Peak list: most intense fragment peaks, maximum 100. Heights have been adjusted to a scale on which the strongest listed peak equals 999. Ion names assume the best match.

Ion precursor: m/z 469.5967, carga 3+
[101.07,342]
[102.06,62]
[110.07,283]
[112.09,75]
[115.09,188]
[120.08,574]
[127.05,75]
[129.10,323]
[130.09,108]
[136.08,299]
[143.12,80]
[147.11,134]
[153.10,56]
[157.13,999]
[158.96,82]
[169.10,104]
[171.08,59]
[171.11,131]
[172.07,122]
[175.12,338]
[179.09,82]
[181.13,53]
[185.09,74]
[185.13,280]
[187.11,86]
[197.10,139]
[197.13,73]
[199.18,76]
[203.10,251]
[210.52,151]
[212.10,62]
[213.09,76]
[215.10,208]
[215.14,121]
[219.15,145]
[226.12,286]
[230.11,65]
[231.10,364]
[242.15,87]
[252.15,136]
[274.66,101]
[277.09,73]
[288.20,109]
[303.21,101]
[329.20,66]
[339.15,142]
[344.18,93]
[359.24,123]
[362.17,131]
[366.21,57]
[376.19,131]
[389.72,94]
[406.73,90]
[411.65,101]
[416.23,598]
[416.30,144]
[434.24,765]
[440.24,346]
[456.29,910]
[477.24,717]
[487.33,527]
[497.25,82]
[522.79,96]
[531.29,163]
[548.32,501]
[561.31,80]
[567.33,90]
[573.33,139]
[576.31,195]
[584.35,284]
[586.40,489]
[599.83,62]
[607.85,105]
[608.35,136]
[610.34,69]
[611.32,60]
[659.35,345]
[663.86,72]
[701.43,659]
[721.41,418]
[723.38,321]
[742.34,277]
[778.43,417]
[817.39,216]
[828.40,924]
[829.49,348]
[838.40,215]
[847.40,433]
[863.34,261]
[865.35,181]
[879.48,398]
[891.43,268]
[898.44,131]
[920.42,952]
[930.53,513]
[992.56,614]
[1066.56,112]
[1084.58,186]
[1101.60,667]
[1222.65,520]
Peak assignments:
ion	m/z
y1 +R	175.12
y2 +I	288.20
y3 +A	359.24
y4 +P	456.29
y5 +Q	584.35
y6 +H	721.41
y7 +G	778.43
y7++	389.72
y8 +T	879.48
y8++	440.24
y9 +L	992.56
y10++ +E	561.31
y11 +T	1222.65
b2 +AL	185.13
y5-NH3	567.33
a2	157.13
int LTE	344.18
immonium Q	101.07
immonium E	102.06
immonium H	110.07
immonium R-NH3	112.09
First choice: ALTELTGHQPAIR (high, 99%)
Monoisotopic mass: 1405.7678 Da
Error: +0.4 ppm
Share of listed intensity explained: 28%
Cleavages seen: 11 of 12
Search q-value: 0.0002
Protein's organism: Nitrososphaera viennensis
Neutral mass: 1405.768 Da
Order taken from the database: A1-L2

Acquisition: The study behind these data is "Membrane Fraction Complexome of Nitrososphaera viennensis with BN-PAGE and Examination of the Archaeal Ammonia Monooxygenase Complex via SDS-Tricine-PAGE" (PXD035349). Sampled organism(s): Nitrososphaera viennensis EN76. Sample conditions: strain: EN76; material: membrane fraction; medium: freshwater medium with ammonium chloride and pyruvate; setting: continuous bioreactor culture; extract: n-dodecyl-beta-D-maltoside solubilised membrane proteins, gel bands. Digestion: trypsin. Acquisition instrument: Q Exactive HF. Charge deconvolution was applied to those fragments whose charge was readable.